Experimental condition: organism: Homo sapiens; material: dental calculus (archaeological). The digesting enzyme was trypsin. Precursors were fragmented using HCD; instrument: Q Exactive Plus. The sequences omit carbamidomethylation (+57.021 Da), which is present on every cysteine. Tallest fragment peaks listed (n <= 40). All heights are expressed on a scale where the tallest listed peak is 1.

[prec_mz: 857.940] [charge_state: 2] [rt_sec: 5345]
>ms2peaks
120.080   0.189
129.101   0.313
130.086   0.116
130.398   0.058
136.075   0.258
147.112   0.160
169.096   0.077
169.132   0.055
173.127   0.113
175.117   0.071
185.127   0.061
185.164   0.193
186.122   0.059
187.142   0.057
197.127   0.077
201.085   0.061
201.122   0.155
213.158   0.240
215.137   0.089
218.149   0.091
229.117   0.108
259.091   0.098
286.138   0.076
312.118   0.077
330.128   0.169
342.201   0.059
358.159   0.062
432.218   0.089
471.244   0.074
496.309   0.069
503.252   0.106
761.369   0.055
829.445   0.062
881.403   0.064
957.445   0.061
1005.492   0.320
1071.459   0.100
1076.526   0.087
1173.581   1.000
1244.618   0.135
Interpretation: unknown
Precursor neutral mass: 1713.865 Da